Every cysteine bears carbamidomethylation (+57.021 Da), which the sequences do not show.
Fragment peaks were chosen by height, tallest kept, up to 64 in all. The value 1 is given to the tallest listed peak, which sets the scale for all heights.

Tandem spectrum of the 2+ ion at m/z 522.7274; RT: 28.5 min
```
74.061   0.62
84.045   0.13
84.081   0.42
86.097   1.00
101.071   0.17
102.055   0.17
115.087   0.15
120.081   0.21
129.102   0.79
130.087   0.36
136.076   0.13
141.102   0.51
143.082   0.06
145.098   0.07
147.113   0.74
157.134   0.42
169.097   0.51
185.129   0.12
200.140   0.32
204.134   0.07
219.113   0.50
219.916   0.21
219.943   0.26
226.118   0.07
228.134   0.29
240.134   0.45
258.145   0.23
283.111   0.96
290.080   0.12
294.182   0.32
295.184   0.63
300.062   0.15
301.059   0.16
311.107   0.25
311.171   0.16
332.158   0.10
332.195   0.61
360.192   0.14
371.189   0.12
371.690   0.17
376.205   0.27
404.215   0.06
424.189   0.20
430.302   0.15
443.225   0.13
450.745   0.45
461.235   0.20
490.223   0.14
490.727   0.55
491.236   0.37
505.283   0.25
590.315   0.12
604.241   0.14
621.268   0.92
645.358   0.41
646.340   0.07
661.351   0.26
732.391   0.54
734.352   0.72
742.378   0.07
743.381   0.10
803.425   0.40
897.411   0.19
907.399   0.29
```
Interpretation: M[Oxidation]YICEGQK
Confidence: firm, 99%
Alternatives: n/a
Explained intensity: 46%; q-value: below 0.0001; Protein match: Troponin I (wupA, P36188); Protein positions: 164-171; Protein's organism: Drosophila melanogaster; Order taken from the database: G6-Q7
Labelled peaks:
```
74.061   0.62 ?
84.045   0.13 imm E-H2O
84.081   0.42 imm K-NH3
86.097   1.00 imm L/I
101.071   0.17 imm Q
102.055   0.17 imm E
115.087   0.15 ?
120.081   0.21 ?
129.102   0.79 y1-H2O+
130.087   0.36 y1-NH3+
136.076   0.13 imm Y
141.102   0.51 ?
143.082   0.06 ?
145.098   0.07 ?
147.113   0.74 y1+
157.134   0.42 ?
169.097   0.51 ?
185.129   0.12 ?
200.140   0.32 ?
204.134   0.07 ?
219.113   0.50 ?
219.916   0.21 ?
219.943   0.26 ?
226.118   0.07 ?
228.134   0.29 ?
240.134   0.45 ?
258.145   0.23 y2-NH3+
283.111   0.96 a2+
290.080   0.12 ?
294.182   0.32 ?
295.184   0.63 ?
300.062   0.15 ?
301.059   0.16 ?
311.107   0.25 b2+
311.171   0.16 ?
332.158   0.10 ?
332.195   0.61 y3+
360.192   0.14 b3-CH4SO+
371.189   0.12 ?
371.690   0.17 ?
376.205   0.27 ?
404.215   0.06 ?
424.189   0.20 b3+
430.302   0.15 ?
443.225   0.13 y4-H2O+
450.745   0.45 ?
461.235   0.20 y4+
490.223   0.14 ?
490.727   0.55 precursor-CH4SO++
491.236   0.37 ?
505.283   0.25 ?
590.315   0.12 ?
604.241   0.14 y5-NH3+
621.268   0.92 y5+
645.358   0.41 ?
646.340   0.07 ?
661.351   0.26 ?
732.391   0.54 ?
734.352   0.72 y6+
742.378   0.07 ?
743.381   0.10 ?
803.425   0.40 ?
897.411   0.19 y7+
907.399   0.29 ?
```

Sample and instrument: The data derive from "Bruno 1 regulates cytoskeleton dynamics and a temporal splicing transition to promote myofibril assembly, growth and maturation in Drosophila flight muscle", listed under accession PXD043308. Organism of origin: Drosophila melanogaster. Conditions of this sample: material: flight muscle. Proteolysis: trypsin. Instrument: Q Exactive HF (fragmentation by HCD).